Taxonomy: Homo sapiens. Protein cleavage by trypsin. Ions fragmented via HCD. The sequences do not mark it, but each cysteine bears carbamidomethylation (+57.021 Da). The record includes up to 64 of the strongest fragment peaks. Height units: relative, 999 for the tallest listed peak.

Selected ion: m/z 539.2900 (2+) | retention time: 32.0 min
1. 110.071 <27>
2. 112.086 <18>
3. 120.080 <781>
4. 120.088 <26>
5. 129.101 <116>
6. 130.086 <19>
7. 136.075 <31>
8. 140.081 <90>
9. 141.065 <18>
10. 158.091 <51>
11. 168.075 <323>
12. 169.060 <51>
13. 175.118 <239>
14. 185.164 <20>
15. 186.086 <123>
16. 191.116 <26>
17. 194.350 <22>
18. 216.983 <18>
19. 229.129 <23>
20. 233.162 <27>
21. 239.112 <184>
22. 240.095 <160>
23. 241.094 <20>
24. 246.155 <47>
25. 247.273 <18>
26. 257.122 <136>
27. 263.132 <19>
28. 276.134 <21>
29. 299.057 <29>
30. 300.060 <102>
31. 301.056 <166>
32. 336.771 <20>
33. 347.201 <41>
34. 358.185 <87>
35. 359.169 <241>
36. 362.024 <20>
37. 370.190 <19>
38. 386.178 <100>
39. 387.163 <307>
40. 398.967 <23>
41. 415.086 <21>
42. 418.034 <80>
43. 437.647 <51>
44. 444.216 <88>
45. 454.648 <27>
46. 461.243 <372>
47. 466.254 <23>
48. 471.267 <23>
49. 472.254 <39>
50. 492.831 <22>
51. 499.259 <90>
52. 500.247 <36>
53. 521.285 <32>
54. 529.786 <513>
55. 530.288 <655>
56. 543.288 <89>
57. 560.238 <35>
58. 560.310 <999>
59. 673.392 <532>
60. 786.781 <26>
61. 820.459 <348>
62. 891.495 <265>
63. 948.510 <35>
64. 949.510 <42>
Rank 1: QGAFLVNTAR with an M+1 precursor
Chance of being right: 90%
Competing matches: none
Elemental formula: C47H77N15O14
Monoisotopic mass: 1075.5774 Da
Matched intensity: 81%
Species: Homo sapiens
Measured neutral mass: 1076.565 Da (M+1 peak)
Peak labels: 560.31 = y_5+, 120.08 = imm F, 530.29 = precursor-H2O++ isotope, 673.39 = y_6+, 529.79 = precursor-H2O++, 461.24 = y_4+, 820.46 = y_7+, 168.08 = b_2-H2O+, 387.16 = b_4-NH3+, 891.50 = y_8+, 175.12 = y_1+, 239.11 = b_3-H2O+, 240.10 = b_3-NH3+, 257.12 = b_3+, 186.09 = b_2+, 386.18 = b_4-H2O+, 499.26 = b_5-H2O+, 543.29 = y_5-NH3+, 444.22 = y_4-NH3+, 158.09 = a_2+, 169.06 = b_2-NH3+, 246.16 = y_2+, 949.51 = y_9+ isotope, 347.20 = y_3+, 500.25 = b_5-NH3+, 948.51 = y_9+, 466.25 = y_9-NH3++, 229.13 = a_3+, 276.13 = int. GAF, 112.09 = imm R-NH3